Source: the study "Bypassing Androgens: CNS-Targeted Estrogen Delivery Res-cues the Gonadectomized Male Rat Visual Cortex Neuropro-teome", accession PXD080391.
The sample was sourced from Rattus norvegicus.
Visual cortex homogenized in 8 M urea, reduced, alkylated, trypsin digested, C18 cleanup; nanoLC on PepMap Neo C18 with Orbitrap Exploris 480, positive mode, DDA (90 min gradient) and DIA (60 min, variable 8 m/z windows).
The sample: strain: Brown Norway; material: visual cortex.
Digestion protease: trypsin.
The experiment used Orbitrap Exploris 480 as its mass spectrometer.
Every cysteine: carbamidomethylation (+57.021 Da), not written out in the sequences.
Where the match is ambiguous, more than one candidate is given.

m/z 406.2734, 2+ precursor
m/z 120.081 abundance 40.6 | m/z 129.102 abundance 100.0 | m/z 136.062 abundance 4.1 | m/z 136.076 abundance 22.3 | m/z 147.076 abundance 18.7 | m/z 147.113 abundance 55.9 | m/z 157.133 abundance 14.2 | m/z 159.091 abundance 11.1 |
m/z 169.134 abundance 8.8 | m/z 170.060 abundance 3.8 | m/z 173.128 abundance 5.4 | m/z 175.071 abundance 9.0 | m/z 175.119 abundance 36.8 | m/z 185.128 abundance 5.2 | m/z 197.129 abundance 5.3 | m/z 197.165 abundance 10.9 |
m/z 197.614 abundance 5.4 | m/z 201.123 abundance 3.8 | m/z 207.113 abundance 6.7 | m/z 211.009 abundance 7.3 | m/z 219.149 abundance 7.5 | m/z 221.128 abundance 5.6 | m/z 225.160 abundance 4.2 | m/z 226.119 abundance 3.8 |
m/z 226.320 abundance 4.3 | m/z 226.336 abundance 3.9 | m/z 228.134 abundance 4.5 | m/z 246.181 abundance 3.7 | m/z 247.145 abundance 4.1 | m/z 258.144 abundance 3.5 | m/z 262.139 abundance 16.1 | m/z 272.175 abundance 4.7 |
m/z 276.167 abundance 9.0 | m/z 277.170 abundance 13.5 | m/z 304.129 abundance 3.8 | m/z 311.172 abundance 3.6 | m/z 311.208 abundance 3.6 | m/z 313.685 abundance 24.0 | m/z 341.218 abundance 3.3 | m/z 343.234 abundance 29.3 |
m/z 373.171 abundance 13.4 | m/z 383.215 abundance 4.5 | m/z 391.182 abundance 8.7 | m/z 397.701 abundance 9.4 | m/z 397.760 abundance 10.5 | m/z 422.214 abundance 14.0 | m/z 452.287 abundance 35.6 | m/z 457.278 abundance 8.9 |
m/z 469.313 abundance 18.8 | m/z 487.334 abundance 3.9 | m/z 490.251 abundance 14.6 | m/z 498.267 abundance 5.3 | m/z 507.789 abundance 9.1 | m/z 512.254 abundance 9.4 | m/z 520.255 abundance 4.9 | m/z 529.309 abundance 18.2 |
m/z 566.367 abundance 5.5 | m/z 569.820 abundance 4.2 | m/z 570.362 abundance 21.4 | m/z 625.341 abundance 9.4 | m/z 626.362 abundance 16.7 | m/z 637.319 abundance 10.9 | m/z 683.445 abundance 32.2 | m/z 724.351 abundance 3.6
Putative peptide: KLLNPVK (leaning); alternatively KLINPVK (doubtful)
These differ only by I and L, which have the same mass.
Fragment assignments (first sequence): y1-H2O = 129.102, y1 = 147.113, b4-NH3 = 452.287, y6 = 683.445, y3 = 343.234, y5 = 570.362, b4 = 469.313, y5-NH3++ = 277.170, parent-NH3++ = 397.760, y4 = 457.278, b5 = 566.367, b2-NH3 = 225.160, y2 = 246.181, int. NPV = 311.172, int. LLN = 341.218